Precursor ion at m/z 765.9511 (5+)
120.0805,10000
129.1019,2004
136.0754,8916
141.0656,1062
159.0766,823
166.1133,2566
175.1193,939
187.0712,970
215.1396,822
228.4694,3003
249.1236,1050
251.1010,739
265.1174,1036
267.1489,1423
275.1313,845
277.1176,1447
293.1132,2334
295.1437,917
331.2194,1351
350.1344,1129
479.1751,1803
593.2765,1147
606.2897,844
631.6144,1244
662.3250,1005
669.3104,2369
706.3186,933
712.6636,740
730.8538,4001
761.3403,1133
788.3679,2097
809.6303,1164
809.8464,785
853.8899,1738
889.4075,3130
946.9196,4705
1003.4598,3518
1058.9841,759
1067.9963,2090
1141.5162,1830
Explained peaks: y1 +R = 175.1193, y2 +R = 331.2194, y2^2+ = 166.1133, y4^2+ +CD = 275.1313, y11^2+ = 662.3250, y12^2+ +H = 730.8538, y13^2+ +D = 788.3679, y14^2+ +M = 853.8899, y15^2+ +A = 889.4075, y15^3+ = 593.2765, y16^2+ +D = 946.9196, y16^3+ = 631.6144, y17^2+ +L = 1003.4598, y17^3+ = 669.3104, y19^2+ +FE = 1141.5162, y19^3+ = 761.3403, b2 +AD = 187.0712, b3 +Y = 350.1344, b4 +E = 479.1751, y18-H2O^2+ = 1058.9841, a2 = 159.0766, internal-FE-CO = 249.1236, internal-YE-CO = 265.1174, internal-FF-CO = 267.1489, internal-FE = 277.1176, internal-YE = 293.1132, internal-FF = 295.1437, Imm-F = 120.0805, Imm-Y = 136.0754
Best match: ADYEIASKEQDFFFELDAMDHLQSFIADCDRR
Reliability: probable
Modifications: none | Elemental formula: C168H245N43O56S2 | Share of listed intensity explained: 82% | Bonds covered: 14 of 31 | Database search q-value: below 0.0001 | Protein's organism: Homo sapiens | Neutral mass: 3824.719 Da | Residues whose order the peaks leave open: A1-D2, I5-F13, F14-E15, L22-D28, C29-D30

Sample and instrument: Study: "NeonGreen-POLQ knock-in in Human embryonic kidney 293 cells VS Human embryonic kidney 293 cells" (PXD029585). Sample origin: Homo sapiens. Experimental condition: strain: HEK-293T; material: nuclear extract; extract: mNeonGreen-Trap immunoprecipitation. The digestion used trypsin. The peptide ions were fragmented by HCD; the mass spectrometer was Orbitrap Exploris 480.